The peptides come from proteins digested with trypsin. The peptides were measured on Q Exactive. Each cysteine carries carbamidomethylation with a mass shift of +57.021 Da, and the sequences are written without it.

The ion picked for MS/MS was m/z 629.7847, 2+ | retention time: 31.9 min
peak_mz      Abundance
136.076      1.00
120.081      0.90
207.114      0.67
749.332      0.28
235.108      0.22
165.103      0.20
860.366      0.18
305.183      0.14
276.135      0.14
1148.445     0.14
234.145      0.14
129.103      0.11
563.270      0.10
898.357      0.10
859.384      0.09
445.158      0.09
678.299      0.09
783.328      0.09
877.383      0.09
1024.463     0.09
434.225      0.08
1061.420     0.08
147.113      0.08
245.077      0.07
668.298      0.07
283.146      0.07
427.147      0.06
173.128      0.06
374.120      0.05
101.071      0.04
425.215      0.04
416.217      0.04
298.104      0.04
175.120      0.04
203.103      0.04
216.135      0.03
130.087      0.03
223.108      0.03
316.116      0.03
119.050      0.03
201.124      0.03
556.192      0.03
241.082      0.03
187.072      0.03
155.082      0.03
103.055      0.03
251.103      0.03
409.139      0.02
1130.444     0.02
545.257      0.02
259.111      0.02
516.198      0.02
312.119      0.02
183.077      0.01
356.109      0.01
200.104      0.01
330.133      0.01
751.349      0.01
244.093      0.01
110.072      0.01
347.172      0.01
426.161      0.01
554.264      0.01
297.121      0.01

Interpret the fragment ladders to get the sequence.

For the precursor at m/z 629.7847 in charge state 2+, the neutral mass is 1257.555 Da.

The y ions, taken from the C-terminus, build up from water plus a proton (19.018):
y1 147.113: +128.095 = K
y2 234.145: +87.032 = S
y3 305.183: +71.038 = A
y4 434.225: +129.042 = E
y5 563.270: +129.045 = E
y6 678.299: +115.029 = D
y7 749.332: +71.033 = A
y9 1024.463: +275.131 = a gap (could be F + Q, or K + M(+15.99), in either order)
Subtracting the last y ion from MH+: 234.10 = a gap (could be A + Y, or F + S, or H + P, in either order)

What the steps support is (234.10 Da)(275.131 Da)ADEEASK; they leave the rest open.

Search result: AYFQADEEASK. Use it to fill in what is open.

234.10 Da is AY, whose residues add up to 234.100.
275.131 Da is FQ, whose residues add up to 275.127.
The whole peptide comes to 1257.551 Da, against 1257.555 measured.

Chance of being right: 0.99
Assignments: y1 at 147.113, y2 at 234.145, y3 at 305.183, y4 at 434.225, y5 at 563.270, y6 at 678.299, y7 at 749.332, y9 at 1024.463, b2 at 235.108, y1-H2O at 129.103, y1-NH3 at 130.087, y2-H2O at 216.135, y4-H2O at 416.217, y5-H2O at 545.257, y8-H2O at 859.384, y8-NH3 at 860.366, a2 at 207.114, int(AD) at 187.072, int(QA) at 200.104, int(DE) at 245.077, int(FQ) at 276.135, int(ADE-H2O) at 298.104, int(ADE) at 316.116, int(FQA) at 347.172, int(DEE-H2O) at 356.109, int(DEE) at 374.120, int(ADEE) at 445.158, imm(Q) at 101.071, imm(F) at 120.081, imm(Y) at 136.076